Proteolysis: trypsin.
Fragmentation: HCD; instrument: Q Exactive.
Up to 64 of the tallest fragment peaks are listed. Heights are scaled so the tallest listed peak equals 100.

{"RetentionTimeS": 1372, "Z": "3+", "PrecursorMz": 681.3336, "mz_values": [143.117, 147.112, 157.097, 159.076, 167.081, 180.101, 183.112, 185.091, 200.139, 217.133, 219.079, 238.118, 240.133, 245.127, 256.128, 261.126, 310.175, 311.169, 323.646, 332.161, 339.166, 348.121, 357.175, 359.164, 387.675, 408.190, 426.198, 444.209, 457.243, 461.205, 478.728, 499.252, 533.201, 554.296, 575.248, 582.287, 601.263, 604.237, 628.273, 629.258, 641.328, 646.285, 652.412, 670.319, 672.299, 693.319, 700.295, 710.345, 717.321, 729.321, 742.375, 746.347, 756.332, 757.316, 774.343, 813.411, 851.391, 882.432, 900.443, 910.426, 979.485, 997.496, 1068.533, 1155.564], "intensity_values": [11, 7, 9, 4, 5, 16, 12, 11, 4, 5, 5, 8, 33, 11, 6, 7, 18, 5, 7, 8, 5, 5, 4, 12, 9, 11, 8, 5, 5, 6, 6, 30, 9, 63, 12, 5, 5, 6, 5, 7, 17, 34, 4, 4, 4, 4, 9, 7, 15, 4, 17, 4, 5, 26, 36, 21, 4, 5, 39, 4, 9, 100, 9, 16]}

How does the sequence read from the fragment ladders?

The 3+ precursor at m/z 681.3336 corresponds to a neutral mass of 2040.979 Da.

y ions, from the C-terminus, starting at water plus a proton (19.018):
y1 147.112: +128.094 = K
y2 310.175: +163.063 = Y
y3 457.243: +147.068 = F
y4 554.296: +97.053 = P
y5 641.328: +87.032 = S
y6 742.375: +101.047 = T
y7 813.411: +71.036 = A
y8 900.443: +87.032 = S
y9 997.496: +97.053 = P
y10 1068.533: +71.037 = A
y11 1155.564: +87.031 = S
Difference between MH+ and the last y ion: 886.42 = an unread stretch

The b-ion series, read from the N-terminus, with a start of 1.007 (one proton):
b2 261.126: +260.119 = possibly L/I + M(+15.99), or P + Y (order not shown)
b3 332.161: +71.035 = A
b4 461.205: +129.044 = E
b5 575.248: +114.043 = N
b6 646.285: +71.037 = A
b7 717.321: +71.036 = A
b8 774.343: +57.022 = G

Between the cleavages of b 774.343 and y 1155.564, by the precursor mass: 113.09 = L/I

Combined: [260.119]AENAAGLSAPSATSPFYK. These steps give only the mass of each gap. L is written for L/I.

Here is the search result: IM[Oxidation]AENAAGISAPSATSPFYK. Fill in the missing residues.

- IM[Oxidation]: calculated 260.119, observed 260.119
Calculated mass 2040.983 Da; observed 2040.979 Da.

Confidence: secure
Assignments: 997.496 is y9 | 554.296 is y4 | 900.443 is y8 | 774.343 is b8 | 646.285 is b6 | 499.252 is y9(2+) | 757.316 is b8-NH3 | 813.411 is y7 | 310.175 is y2 | 742.375 is y6 | 641.328 is y5 | 1155.564 is y11 | 717.321 is b7 | 575.248 is b5 | 408.190 is internal PFY | 185.091 is internal PS | 245.127 is internal PF | 700.295 is b7-NH3 | 157.097 is internal PS-CO | 1068.533 is y10 | 979.485 is y9-H2O | 332.161 is b3 | 238.118 is internal SAP-H2O | 261.126 is b2 | 629.258 is b6-NH3 | 147.112 is y1 | 710.345 is b8-CH4SO | 256.128 is internal SAP | 461.205 is b4 | 756.332 is b8-H2O | 882.432 is y8-H2O | 582.287 is b6-CH4SO | 217.133 is internal PF-CO | 219.079 is internal M[Oxidation]A | 348.121 is internal M[Oxidation]AE | 167.081 is internal PS-H2O | 444.209 is internal PSATS | 457.243 is y3 | 628.273 is b6-H2O | 357.175 is internal PSAT | 746.347 is a8 | 159.076 is internal SA